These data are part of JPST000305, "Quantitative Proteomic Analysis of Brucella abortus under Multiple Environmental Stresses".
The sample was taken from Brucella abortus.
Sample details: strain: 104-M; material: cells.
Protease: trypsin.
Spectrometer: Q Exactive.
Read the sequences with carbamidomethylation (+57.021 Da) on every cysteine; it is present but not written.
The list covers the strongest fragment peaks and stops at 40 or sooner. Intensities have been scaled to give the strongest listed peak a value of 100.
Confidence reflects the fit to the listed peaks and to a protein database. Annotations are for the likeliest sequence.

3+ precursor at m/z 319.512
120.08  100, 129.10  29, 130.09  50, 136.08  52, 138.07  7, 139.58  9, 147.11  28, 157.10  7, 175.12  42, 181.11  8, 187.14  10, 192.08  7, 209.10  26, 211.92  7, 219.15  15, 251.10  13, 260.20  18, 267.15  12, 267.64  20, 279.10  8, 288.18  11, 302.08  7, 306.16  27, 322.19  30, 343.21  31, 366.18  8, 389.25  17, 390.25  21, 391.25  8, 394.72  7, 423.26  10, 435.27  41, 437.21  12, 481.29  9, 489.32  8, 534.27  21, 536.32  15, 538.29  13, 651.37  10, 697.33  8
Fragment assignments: 147.11 (y1), 260.20 (y2), 423.26 (y3), 538.29 (y4), 651.37 (y5), 394.72 (y6++), 306.16 (b3), 534.27 (b5), 267.64 (b5++), 697.33 (b6), 129.10 (y1-H2O), 130.09 (y1-NH3), 322.19 (internal-AHL), 366.18 (internal-HLD), 437.21 (internal-AHLD), 136.08 (Y immonium)
Candidates, best first:
1) PAHLDYLK (prob. 99%)
Elemental formula: C45H69N11O12; Bonds covered: 6 of 7; Neutral mass: 955.514 Da